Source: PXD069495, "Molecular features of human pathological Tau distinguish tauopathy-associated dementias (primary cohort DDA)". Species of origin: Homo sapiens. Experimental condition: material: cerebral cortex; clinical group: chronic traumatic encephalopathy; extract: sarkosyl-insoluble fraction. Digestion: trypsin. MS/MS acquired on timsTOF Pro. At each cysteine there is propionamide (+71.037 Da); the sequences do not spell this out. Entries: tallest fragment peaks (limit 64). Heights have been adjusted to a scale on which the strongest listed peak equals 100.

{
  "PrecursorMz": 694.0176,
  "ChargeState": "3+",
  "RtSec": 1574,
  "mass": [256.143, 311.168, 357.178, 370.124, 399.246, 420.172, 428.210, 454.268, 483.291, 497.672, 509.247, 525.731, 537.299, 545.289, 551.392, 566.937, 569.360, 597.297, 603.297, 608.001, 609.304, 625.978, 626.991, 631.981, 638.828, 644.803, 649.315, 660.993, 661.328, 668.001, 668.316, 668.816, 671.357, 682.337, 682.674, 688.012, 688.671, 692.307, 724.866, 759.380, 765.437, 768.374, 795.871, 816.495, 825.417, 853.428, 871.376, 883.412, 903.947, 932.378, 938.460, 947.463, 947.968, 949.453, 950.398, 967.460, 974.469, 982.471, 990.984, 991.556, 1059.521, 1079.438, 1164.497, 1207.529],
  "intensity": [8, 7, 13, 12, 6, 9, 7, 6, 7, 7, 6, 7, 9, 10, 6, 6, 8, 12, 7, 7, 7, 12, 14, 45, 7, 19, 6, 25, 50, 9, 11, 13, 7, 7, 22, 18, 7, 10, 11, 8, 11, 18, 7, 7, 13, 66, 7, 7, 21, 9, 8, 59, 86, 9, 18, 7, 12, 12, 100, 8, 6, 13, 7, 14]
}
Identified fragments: y6 (692.31), y8 (950.40), y9 (1079.44), y10 (1207.53), y11^2 (668.32), y12^2 (724.87), y13^2 (768.37), y15^2 (853.43), y16^2 (903.95), y17^2 (947.46), y17^3 (631.98), y18^2 (990.98), y18^3 (660.99), b6 (545.29), b14^2 (759.38), b18^2 (967.46), y8-18 (932.38), y17-18^2 (938.46), y18-17^2 (982.47), b4-18 (357.18), p-18^3 (688.01), y18^3 iso1 (661.33), y11^2 iso1 (668.82), y17^2 iso1 (947.97)
Best candidate: VSSTGLSLKKEEEEEEASK 99%
Modifications: none; Formula: C86H146N22O37; Calculated monoisotopic mass: 2079.0219 Da; Precursor error: +4.3 ppm; Explained intensity: 65%; Backbone bonds with an ion: 13 of 18; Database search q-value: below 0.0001; Species: Homo sapiens; Measured neutral mass: 2079.031 Da